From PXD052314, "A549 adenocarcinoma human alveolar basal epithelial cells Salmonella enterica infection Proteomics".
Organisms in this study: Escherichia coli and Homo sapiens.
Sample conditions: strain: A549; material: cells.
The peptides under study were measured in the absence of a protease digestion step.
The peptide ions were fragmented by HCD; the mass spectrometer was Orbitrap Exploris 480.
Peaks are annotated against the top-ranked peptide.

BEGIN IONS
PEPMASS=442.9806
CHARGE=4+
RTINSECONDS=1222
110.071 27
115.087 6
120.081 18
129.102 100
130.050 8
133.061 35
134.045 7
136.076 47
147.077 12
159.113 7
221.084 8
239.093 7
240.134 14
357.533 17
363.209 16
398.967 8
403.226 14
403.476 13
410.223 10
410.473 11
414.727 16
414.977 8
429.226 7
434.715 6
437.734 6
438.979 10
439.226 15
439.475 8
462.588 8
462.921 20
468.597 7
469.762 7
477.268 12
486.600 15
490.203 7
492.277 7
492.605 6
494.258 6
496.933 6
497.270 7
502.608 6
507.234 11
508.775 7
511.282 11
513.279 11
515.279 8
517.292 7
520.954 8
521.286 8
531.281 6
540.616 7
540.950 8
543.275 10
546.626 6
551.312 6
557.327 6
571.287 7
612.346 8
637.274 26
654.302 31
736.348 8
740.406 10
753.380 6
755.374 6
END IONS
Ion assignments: 120.081: Imm-F; 133.061: y1; 240.134: b2-H2O; 429.226: b8-NH3++; 437.734: b8++; 439.226: y8-H2O++; 490.203: y4-NH3; 502.608: b14+++; 507.234: y4; 508.775: b10++; 637.274: y5-NH3; 654.302: y5; 736.348: y6-NH3; 753.380: y6
Putative peptide: KEGSSKEKAAVFRSMN
Probability: 0.90
Chemical formula: C74H125N23O25S; Mass error: -0.3 ppm; Matched intensity: 25%; Bonds covered: 6 of 15; Protein: Aminoacyl tRNA synthase complex-interacting multifunctional protein 2 (AIMP2, Q13155); Order not shown by the fragments: K1-K8, R13-S14